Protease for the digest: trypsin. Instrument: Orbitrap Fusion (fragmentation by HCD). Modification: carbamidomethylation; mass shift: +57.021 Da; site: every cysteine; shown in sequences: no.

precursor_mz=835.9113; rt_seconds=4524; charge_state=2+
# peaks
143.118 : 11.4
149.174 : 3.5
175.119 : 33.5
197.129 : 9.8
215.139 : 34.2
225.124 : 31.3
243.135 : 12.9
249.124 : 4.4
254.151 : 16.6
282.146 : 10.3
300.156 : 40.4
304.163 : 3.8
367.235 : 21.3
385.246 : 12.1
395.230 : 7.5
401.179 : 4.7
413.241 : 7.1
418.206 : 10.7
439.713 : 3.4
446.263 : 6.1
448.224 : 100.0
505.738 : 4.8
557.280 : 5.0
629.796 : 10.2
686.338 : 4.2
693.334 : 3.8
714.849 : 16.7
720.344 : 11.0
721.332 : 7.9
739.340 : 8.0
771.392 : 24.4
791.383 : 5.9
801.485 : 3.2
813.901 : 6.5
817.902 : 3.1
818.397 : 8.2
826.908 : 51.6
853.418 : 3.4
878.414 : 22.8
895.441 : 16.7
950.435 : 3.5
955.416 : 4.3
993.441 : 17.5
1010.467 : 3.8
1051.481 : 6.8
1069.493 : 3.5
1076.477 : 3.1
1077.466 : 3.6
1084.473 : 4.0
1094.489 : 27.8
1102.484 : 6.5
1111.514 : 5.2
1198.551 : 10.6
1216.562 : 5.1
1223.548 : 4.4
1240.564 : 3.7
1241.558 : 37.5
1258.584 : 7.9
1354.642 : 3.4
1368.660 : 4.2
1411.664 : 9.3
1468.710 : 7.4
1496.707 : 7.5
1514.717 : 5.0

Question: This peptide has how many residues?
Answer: The peptide has 14 residues.

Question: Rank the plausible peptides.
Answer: ELGIFTDSAYRNER, 0.99

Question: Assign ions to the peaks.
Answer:
- 175.119: y(1)
- 215.139: a(2)
- 225.124: b(2)-H2O
- 243.135: b(2)
- 249.124: int. FT
- 282.146: b(3)-H2O
- 300.156: b(3)
- 304.163: y(2)
- 385.246: a(4)
- 395.230: b(4)-H2O
- 401.179: y(3)-NH3
- 413.241: b(4)
- 418.206: y(3)
- 439.713: y(7)-NH3 2+
- 448.224: y(7) 2+
- 505.738: y(8) 2+
- 557.280: y(4)-NH3
- 629.796: y(10) 2+
- 686.338: y(11) 2+
- 714.849: y(12) 2+
- 720.344: y(5)-NH3
- 771.392: y(13) 2+
- 791.383: y(6)-NH3
- 826.908: prec-H2O 2+
- 878.414: y(7)-NH3
- 895.441: y(7)
- 993.441: y(8)-NH3
- 1010.467: y(8)
- 1094.489: y(9)-NH3
- 1111.514: y(9)
- 1240.564: y(10)-H2O
- 1241.558: y(10)-NH3
- 1258.584: y(10)
- 1354.642: y(11)-NH3
- 1411.664: y(12)-NH3
- 1468.710: a(13)
- 1496.707: b(13)

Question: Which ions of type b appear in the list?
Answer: b2, b3, b4 and b13.

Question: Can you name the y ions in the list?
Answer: y1, y2, y3, y7, y8, y9, y10, y11, y12 and y13.